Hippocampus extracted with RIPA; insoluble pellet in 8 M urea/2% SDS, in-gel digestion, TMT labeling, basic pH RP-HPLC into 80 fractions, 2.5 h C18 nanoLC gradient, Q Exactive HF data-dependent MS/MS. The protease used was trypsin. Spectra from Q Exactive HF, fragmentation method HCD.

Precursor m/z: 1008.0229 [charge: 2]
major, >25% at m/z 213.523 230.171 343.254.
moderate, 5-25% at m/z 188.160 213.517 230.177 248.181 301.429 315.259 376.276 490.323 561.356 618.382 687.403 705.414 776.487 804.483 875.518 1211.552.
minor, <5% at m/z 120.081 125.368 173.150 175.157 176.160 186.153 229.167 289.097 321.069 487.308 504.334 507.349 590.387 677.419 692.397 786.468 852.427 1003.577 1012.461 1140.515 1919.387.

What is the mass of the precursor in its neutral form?
The expression (m/z − 1.00728) × 2 evaluates to 2014.031 Da.

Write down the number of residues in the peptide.
13 residues long.

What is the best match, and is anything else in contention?
[TMT6plex]-LFQSVAQC[Carbamidomethyl]C[Carbamidomethyl]MGQK[TMT6plex]
Assignment confidence: confident
Alternative assignments: none

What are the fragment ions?
230.17 = intact tag; 343.25 = b1+; 705.41 = b4+; 376.28 = y1+; 618.38 = b3+; 315.26 = a1+; 561.36 = y3+; 490.32 = b2+; 1211.55 = y8+; 875.52 = b6+; 776.49 = a5+; 804.48 = b5+; 687.40 = b4-H2O+; 504.33 = y2+; 1012.46 = y6+; 852.43 = y5+; 692.40 = y4+; 590.39 = a3+; 677.42 = a4+; 1003.58 = b7+; 786.47 = b5-H2O+; 321.07 = int(C[Carbamidomethyl]C[Carbamidomethyl]); 1140.52 = y7+; 289.10 = int(QC[Carbamidomethyl]); 487.31 = y2-NH3+; 120.08 = F immonium

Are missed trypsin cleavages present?
It has none.